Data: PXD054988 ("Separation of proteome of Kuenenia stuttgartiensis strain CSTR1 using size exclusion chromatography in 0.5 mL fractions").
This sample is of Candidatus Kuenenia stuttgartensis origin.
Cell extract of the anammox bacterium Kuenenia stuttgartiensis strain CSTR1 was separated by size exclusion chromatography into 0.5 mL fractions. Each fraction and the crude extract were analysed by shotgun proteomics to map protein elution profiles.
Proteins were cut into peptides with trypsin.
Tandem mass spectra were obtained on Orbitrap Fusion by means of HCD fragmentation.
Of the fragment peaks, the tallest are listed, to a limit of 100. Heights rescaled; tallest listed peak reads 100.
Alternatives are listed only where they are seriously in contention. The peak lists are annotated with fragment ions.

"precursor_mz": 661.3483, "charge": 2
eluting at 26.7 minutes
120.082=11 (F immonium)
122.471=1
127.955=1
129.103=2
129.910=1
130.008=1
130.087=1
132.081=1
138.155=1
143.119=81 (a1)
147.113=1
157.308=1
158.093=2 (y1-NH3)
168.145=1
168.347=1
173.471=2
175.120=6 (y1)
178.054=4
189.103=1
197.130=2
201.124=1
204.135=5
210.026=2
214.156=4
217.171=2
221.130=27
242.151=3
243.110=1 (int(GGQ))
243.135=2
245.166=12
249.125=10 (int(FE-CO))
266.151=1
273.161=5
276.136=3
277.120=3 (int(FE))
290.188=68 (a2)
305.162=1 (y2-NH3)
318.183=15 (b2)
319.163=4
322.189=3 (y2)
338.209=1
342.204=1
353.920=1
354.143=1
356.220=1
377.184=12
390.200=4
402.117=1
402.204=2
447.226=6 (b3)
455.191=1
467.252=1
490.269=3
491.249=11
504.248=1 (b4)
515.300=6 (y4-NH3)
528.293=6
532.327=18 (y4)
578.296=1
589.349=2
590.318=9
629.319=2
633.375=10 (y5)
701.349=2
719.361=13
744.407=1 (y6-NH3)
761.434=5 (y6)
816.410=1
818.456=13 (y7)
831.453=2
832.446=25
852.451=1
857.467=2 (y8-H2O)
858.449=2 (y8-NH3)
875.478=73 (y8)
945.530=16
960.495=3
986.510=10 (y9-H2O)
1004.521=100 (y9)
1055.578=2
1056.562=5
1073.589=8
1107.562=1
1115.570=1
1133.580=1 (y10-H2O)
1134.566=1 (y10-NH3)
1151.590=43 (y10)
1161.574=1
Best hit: [+57.0215]-LFEGGQTPLFR (confidence 85%)
PTMs: carbamidomethylation on the N-terminus; Elemental formula: C61H92N16O17; Precursor mass error: -0.4 ppm; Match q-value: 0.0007; Taxon: Kuenenia stuttgartiensis